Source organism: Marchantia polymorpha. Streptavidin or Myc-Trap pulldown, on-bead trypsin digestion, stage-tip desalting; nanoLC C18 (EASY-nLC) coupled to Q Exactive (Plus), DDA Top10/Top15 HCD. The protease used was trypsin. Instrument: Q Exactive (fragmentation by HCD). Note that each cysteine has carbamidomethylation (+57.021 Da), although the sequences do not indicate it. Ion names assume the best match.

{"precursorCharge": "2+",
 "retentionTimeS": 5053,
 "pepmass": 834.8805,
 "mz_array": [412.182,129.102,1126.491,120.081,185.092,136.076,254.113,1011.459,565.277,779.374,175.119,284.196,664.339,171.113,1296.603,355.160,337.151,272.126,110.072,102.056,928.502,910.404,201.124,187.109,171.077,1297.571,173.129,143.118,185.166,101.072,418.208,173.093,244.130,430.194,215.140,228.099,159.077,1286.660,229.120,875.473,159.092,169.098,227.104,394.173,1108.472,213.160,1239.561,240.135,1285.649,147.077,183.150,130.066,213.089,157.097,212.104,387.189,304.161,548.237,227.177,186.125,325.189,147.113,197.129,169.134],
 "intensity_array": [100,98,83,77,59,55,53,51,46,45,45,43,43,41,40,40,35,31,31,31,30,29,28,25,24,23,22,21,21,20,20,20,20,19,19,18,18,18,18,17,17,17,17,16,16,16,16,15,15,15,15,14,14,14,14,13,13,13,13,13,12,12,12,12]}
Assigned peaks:
ion	m/z
y1	175.119
y2	304.161
y3	418.208
y4	565.277
y5	664.339
y6	779.374
y7	910.404
y8	1011.459
y9	1126.491
y10	1239.561
y11	1296.603
b2	185.092
b3	272.126
b5	430.194
y4-NH3	548.237
y9-H2O	1108.472
b3-H2O	254.113
b4-H2O	355.160
b5-H2O	412.182
a2	157.097
a3	244.130
int. GL-CO	143.118
int. AS	159.077
int. GL	171.113
int. LD-CO	201.124
int. LD	229.120
int. TGLD	387.189
immonium E	102.056
immonium F	120.081
Rank 1: (ac)-AASTGLDTMDVFNER (prob. 99%)
Elemental formula: C69H109N19O27S
Calculated monoisotopic mass: 1667.7461 Da
Matched intensity: 57%
Cleavages seen: 13 of 14
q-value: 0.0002
Precursor neutral mass: 1667.746 Da
Order not fixed by the main ion series: A1-A2